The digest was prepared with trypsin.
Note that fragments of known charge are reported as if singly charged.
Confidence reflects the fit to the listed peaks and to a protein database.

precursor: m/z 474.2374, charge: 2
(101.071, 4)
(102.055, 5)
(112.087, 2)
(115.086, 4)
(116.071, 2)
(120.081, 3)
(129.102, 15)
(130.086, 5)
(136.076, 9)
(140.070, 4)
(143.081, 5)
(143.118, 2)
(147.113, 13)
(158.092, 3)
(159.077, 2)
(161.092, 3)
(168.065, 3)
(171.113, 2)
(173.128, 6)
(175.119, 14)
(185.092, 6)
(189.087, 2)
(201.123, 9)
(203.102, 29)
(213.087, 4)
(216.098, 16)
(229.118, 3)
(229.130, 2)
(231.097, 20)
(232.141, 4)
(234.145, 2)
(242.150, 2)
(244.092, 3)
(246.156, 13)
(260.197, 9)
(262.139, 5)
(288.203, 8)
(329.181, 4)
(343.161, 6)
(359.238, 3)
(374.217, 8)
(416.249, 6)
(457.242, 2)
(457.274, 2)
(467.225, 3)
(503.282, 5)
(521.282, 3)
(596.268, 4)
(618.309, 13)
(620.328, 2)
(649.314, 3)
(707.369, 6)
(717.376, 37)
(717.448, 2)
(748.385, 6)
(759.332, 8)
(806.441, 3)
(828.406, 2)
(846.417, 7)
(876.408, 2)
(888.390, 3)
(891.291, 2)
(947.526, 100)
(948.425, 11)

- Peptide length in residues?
  The peptide has 8 residues.

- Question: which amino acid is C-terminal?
  It is lysine (K).

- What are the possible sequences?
  #1 TEVDQIDK [0.99]

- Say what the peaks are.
  immonium Q 101.07; immonium E 102.06; y1-H2O 129.10; y1-NH3 130.09; y1 147.11; a2 203.10; b2-H2O 213.09; b2 231.10; y2 262.14; int VDQ 343.16; y4 503.28; y5 618.31; y6 717.38; y7-H2O 828.41; y7 846.42

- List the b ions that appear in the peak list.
  b2.

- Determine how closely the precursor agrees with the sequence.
  Referenced to the computed m/z of 474.2376, the error is -0.5 ppm.

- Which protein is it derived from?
  cyclin-dependent kinase (LOC104221642, A0A1U7VT09, Nicotiana sylvestris), residues 660 to 667 (other genes whose proteins hold it: 4).

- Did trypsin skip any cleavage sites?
  No, none.